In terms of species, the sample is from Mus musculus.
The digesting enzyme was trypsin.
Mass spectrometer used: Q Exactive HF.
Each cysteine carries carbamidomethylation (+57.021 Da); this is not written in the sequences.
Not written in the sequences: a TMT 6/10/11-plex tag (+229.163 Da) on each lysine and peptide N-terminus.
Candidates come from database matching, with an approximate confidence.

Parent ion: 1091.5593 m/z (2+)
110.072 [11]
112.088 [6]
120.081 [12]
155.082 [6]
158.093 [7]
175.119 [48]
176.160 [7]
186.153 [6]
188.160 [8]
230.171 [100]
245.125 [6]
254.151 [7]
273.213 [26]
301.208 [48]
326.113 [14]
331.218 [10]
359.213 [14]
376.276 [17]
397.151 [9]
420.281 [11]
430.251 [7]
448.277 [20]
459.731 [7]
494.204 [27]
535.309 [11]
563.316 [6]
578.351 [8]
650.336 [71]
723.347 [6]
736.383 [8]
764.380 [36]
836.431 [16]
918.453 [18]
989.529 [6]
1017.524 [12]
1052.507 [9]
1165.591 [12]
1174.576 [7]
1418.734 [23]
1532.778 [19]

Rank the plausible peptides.
AFSDNPGVLSELCSTLSR
Assignment confidence: 99%

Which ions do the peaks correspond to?
175.12 is y1+ +R, 563.32 is y5+, 723.35 is y6+ +C, 836.43 is y7+ +L, 1052.51 is y9+ +SE, 1165.59 is y10+ +L, 1418.73 is y13+ +PGV, 1532.78 is y14+ +N, 301.21 is b1+ +A, 448.28 is b2+ +F, 535.31 is b3+ +S, 650.34 is b4+ +D, 764.38 is b5+ +N, 918.45 is b7+ +PG, 1017.52 is b8+ +V, 158.09 is y1-NH3+, 245.13 is y2-NH3+, 273.21 is a1+, 420.28 is a2+, 736.38 is a5+, 989.53 is a8+, 155.08 is internal PG, 254.15 is internal PGV, 112.09 is Imm-R-NH3, 120.08 is Imm-F, 230.17 is whole tag

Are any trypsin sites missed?
No.

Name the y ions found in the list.
y1, y5, y6, y7, y9, y10, y13 and y14.